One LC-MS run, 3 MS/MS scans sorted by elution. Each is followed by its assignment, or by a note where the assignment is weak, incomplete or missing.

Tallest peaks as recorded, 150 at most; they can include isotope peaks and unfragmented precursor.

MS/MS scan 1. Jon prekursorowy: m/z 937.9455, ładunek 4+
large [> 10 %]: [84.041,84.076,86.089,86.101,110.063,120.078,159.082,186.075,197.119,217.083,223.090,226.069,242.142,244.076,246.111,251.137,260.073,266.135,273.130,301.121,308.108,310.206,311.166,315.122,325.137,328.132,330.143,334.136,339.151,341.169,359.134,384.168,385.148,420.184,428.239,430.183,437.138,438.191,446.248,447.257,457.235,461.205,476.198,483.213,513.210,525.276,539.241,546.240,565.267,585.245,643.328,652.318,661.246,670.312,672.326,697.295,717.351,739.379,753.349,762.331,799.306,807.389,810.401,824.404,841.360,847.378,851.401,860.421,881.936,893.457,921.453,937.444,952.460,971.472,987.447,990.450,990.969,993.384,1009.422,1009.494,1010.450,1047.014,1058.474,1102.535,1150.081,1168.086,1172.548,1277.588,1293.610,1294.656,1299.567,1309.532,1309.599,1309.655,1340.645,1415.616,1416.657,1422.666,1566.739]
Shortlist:
1. N[Deamidated]GSWSQGGLVSENVLQISEGSPVLHYGQAC[Carbamidomethyl]FEGLK, 0.25
2. N[Deamidated]GSWSQGGLVSENVLQLSEGSPVLHYGQAC[Carbamidomethyl]FEGLK, 0.25
3. NGSWSQGGLVSENVLQISEGSPVLHYGQAC[Carbamidomethyl]FEGLK as its M+1 isotope, 0.10
Measured neutral mass: 3747.753 Da
What each peak is, taking the likeliest candidate: 120.078 immonium F | 661.246 b6 | 753.349 y6 | 824.404 y7 | 881.936 y16++ | 921.453 y25+++ | 952.460 y8 | 987.447 b10 | 1009.494 y9 | 1172.548 y10 | 1299.567 b13-H2O | 1309.599 y11 | 1416.657 b14 | 1422.666 y12

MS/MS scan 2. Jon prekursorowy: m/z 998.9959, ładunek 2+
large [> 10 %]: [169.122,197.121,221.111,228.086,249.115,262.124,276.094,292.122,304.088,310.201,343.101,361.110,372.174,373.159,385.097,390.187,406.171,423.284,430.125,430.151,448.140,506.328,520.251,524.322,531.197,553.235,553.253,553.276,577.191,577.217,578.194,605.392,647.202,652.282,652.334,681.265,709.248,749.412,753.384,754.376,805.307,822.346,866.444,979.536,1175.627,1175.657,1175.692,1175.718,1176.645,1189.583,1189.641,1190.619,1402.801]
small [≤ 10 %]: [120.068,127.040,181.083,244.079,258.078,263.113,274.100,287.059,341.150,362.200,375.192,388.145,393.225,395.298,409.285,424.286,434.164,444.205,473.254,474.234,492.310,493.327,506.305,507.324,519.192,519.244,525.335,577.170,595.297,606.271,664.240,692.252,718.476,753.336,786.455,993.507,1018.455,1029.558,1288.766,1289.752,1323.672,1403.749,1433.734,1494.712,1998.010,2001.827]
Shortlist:
1. [Carbamidomethyl]-DMGSFNIPVIITVYQDK, 0.30
2. D[Carbamidomethyl]MGSFNIPVIITVYQDK, 0.05
Too few site-determining ions to place the modification firmly.
Measured neutral mass: 1995.977 Da
What each peak is, taking the likeliest candidate: 343.101 b3-H2O | 361.110 b3 | 406.171 int. GSFN | 448.140 b4 | 553.253 y4 | 577.217 b5-H2O | 652.334 y5 | 681.265 a6 | 709.248 b6 | 753.384 y6 | 805.307 b7-NH3 | 822.346 b7 | 866.444 y7 | 979.536 y8 | 1018.455 b9 | 1175.657 y10 | 1288.766 y11 | 1402.801 y12

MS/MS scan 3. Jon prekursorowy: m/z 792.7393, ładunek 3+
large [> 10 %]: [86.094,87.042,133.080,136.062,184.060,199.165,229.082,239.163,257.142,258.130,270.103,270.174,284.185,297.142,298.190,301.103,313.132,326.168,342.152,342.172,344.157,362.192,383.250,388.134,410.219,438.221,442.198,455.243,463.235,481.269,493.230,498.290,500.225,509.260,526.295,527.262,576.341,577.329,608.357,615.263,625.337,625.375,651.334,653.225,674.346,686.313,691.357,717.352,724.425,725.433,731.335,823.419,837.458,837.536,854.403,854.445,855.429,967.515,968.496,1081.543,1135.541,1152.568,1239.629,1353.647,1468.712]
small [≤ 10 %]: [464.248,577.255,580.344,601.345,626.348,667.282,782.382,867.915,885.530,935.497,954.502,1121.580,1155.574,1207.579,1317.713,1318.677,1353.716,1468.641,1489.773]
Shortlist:
1. [Carbamidomethyl]-GNLLAVVLADNSANLYDITSQK, 0.70
Measured neutral mass: 2375.196 Da
What each peak is: 86.094 immonium L/I | 342.172 b3 | 509.260 b5-NH3 | 526.295 b5 | 576.341 y5 | 625.375 b6 | 674.346 y6-NH3 | 691.357 y6 | 724.425 b7 | 837.536 b8 | 867.915 y16-NH3++ | 967.515 y8 | 1081.543 y9 | 1135.541 y10-NH3 | 1152.568 y10 | 1239.629 y11 | 1353.647 y12 | 1468.712 y13

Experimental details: Conditions of this sample: organism: Helicobacter pylori. The digestion used trypsin.